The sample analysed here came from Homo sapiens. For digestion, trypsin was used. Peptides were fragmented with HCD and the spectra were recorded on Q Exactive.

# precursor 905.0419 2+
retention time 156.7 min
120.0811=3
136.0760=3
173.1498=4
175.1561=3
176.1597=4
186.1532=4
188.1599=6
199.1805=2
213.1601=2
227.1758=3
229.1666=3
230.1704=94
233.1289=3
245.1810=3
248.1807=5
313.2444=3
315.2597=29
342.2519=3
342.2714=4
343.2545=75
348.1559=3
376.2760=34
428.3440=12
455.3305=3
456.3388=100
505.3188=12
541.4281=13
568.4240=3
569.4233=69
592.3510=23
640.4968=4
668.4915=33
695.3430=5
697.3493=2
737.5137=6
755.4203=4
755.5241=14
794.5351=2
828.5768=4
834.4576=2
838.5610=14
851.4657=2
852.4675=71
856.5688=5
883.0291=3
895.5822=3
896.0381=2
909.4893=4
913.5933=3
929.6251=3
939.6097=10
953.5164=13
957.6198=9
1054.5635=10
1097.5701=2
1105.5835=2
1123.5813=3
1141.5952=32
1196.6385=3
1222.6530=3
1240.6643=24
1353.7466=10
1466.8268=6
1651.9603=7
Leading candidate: [+229.1629]-LLIVSTTPYSEK[+229.1629], 99%
Modified residues: a TMT 6/10/11-plex tag on the N-terminus and a TMT 6/10/11-plex tag on K12; Monoisotopic mass: 1808.0701 Da; Explained intensity: 89%
Fragment ions: b2 = 456.34, intact tag = 230.17, b1 = 343.25, y5 = 852.47, b3 = 569.42, y1 = 376.28, b4 = 668.49, y8 = 1141.60, a1 = 315.26, y9 = 1240.66, y3 = 592.35, b5 = 755.52, b6-H2O = 838.56, a3 = 541.43, y6 = 953.52, y2 = 505.32, a2 = 428.34, y7 = 1054.56, y10 = 1353.75, b7-H2O = 939.61, b7 = 957.62, y11 = 1466.83, b5-H2O = 737.51, b6 = 856.57, a4 = 640.50, y4 = 755.42, a6 = 828.58, y8-H2O = 1123.58, internal-LI = 227.18, immonium Y = 136.08, y9-H2O = 1222.65, a7 = 929.63, internal-PYS = 348.16, precursor-H2O 2+ = 896.04, internal-LI-CO = 199.18, y5-H2O = 834.46, internal-IV = 213.16